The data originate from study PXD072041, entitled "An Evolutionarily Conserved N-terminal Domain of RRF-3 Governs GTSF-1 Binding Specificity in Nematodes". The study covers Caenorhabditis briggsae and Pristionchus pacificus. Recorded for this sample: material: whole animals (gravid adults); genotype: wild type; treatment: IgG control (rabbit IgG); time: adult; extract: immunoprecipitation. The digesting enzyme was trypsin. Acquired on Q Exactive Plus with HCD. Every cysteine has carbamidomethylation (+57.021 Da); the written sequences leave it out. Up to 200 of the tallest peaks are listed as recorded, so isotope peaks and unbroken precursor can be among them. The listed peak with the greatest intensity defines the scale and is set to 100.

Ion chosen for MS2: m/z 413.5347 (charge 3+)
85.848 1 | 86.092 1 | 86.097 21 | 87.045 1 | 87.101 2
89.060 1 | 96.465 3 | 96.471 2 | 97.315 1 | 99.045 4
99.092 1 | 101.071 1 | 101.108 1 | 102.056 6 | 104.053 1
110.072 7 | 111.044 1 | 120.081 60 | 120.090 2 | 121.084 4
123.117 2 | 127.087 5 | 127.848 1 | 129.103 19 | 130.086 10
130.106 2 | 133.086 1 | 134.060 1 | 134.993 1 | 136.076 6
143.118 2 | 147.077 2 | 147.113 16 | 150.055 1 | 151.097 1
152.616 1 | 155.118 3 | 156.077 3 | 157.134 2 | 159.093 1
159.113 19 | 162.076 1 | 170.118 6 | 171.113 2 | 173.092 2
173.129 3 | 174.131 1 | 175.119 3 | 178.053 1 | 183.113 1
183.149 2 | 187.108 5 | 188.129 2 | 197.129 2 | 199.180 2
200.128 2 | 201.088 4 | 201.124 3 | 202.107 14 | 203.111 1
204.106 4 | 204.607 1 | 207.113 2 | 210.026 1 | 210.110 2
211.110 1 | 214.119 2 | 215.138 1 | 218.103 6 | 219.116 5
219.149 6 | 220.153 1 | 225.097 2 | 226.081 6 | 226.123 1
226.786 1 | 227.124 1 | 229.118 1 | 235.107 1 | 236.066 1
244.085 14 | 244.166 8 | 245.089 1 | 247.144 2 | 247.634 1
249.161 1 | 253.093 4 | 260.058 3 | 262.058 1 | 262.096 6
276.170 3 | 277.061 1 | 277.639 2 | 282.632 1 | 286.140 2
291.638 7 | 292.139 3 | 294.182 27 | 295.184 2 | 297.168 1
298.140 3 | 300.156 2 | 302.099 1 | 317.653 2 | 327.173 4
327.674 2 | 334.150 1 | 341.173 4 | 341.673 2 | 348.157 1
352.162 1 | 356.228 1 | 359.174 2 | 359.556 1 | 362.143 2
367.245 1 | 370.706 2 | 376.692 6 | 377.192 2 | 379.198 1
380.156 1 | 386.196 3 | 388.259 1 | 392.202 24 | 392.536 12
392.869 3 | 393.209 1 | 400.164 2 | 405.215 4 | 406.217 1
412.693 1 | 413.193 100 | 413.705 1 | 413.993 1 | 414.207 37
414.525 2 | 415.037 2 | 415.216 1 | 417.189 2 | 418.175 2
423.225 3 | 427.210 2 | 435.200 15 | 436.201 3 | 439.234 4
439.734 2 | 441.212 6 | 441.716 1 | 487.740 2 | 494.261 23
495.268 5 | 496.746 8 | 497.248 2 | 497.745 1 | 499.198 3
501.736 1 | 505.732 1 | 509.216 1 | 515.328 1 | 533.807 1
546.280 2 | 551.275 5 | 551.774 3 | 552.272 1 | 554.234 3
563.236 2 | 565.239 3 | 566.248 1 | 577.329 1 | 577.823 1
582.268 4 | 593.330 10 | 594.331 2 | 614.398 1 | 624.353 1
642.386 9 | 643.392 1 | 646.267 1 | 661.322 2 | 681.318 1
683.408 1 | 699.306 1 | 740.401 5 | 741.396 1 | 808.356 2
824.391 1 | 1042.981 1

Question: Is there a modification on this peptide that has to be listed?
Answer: Yes; oxidation on M1.

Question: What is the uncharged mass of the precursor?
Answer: Neutral mass: 1237.582 Da; formula: (m/z − 1.00728) × 3.

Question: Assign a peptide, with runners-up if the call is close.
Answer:
- M[Oxidation]VDHFVAEFK | 99%

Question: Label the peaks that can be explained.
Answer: 101.108: K immonium, 102.056: E immonium, 104.053: M immonium, 110.072: H immonium, 120.081: F immonium, 121.084: F immonium iso1, 129.103: y1-H2O, 130.086: y1-NH3, 130.106: y1-H2O iso1, 147.113: y1, 183.113: b2-CH4SO, 219.116: a2, 247.634: y4²⁺, 276.170: y2-H2O, 294.182: y2, 295.184: y2 iso1, 297.168: y5²⁺, 298.140: b3-CH4SO, 300.156: internal VAE, 348.157: internal AEF, 352.162: internal VDH, 370.706: y6²⁺, 392.202: parent-CH4SO³⁺, 392.536: parent-CH4SO³⁺ iso1, 392.869: parent-CH4SO³⁺ iso2, 400.164: internal DHF, 405.215: y3-H2O, 406.217: y3-H2O iso1, 423.225: y3, 435.200: b4-CH4SO, 436.201: b4-CH4SO iso1, 439.234: y7²⁺, 439.734: y7²⁺ iso1, 487.740: y8-H2O²⁺, 494.261: y4, 495.268: y4 iso1, 496.746: y8²⁺, 497.248: y8²⁺ iso1, 497.745: y8²⁺ iso2, 499.198: b4, 546.280: y9²⁺, 582.268: b5-CH4SO, 593.330: y5, 594.331: y5 iso1, 646.267: b5, 740.401: y6

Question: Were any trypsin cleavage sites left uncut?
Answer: Missed sites: 0.